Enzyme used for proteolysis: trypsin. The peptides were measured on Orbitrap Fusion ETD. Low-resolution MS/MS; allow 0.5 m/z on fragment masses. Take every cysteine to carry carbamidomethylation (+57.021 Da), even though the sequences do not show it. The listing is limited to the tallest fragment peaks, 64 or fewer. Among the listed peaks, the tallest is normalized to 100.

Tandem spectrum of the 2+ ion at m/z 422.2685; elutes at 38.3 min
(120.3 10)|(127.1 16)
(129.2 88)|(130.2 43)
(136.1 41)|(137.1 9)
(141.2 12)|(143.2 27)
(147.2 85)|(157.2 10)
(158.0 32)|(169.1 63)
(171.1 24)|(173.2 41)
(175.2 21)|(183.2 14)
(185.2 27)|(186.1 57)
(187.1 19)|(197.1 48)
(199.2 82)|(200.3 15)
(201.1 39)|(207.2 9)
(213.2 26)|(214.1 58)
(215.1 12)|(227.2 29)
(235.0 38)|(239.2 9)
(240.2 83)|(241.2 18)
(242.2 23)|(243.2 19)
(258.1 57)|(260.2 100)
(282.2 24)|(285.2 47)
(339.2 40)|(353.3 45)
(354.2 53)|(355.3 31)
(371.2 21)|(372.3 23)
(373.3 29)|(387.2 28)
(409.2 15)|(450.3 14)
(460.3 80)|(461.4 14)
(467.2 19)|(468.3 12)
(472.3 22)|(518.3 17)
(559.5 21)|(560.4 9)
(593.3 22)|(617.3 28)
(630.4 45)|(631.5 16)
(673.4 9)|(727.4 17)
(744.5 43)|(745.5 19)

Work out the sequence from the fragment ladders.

The 2+ precursor at m/z 422.2685 corresponds to a neutral mass of 842.522 Da.

Here is the y series, read from the C-terminus and starting from water plus a proton (19.018):
y1 147.2: +128.2 = K/Q
y2 260.2: +113.0 = L/I
y3 373.3: +113.1 = L/I
y4 460.3: +87.0 = S
y5 559.5: +99.2 = V
y6 630.4: +70.9 = A
y7 744.5: +114.1 = N
From the end of the y ladder to the whole peptide (MH+): 99.0 = V

b series from the N-terminal end, starting value H+ (1.007):
b2 214.1: +213.1 = possibly G + R, or N + V (order not shown)
b3 285.2: +71.1 = A

Sequence matched: VNAVSILK (theoretical mass 842.523 Da). The steps do not tell L from I or K from Q, so the letters chosen there are not shown by the ladders.

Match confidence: almost certain
Fragment matches: 129.2 = y1-H2O | 147.2 = y1 | 186.1 = a2 | 197.1 = b2-NH3 | 214.1 = b2 | 242.2 = y2-H2O | 260.2 = y2 | 285.2 = b3 | 373.3 = y3 | 460.3 = y4 | 461.4 = y4 M+1 | 559.5 = y5 | 560.4 = y5 M+1 | 630.4 = y6 | 631.5 = y6 M+1 | 727.4 = y7-NH3 | 744.5 = y7 | 745.5 = y7 M+1